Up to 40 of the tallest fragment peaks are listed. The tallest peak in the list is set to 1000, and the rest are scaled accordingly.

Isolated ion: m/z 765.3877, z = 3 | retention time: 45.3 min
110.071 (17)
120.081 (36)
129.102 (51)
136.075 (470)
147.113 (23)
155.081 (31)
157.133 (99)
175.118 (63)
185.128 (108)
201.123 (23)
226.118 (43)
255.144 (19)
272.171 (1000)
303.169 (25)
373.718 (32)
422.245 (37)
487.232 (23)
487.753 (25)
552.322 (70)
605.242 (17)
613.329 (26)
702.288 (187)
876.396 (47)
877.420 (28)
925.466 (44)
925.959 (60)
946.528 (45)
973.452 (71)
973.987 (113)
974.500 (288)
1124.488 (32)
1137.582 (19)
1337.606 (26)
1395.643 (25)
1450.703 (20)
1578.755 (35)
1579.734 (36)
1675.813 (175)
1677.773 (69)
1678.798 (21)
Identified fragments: y2 272.171 | Y immonium 136.075 | internal-PPMNFD 702.288 | y18^2+ 973.987 | b2 185.128 | a2 157.133 | y8 973.452 | internal-PGALGR 552.322 | y1 175.118 | y7 876.396 | y17^2+ 925.466 | internal-PGA 226.118 | F immonium 120.081 | internal-PG 155.081 | y12 1395.643 | y8^2+ 487.232 | y2-NH3 255.144
Proposed sequence: ALYPGALGRPPPMPPMNFDPR
Match probability: 90%
Molecular formula: C105H160N28O26S2 | Calculated mass: 2293.1500 Da | Precursor mass error: -3.8 ppm | Cleavages seen: 8 of 20 | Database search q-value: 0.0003 | Protein: Protein PRRC2A (PRRC2A, P48634) | Residues: 702-722 | Measured neutral mass: 2293.141 Da | Order not fixed by the main ion series: A1-L2, G5-R9, P10-M13, P15-D19

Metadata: Sampled organism(s): Homo sapiens. Recorded for this sample: strain: A549; material: cell lysate immunoprecipitate; genotype: FGFR3 overexpression; extract: anti-FLAG immunoprecipitation. The sample was digested using trypsin. Fragmentation by HCD; spectra measured on Orbitrap Exploris 480.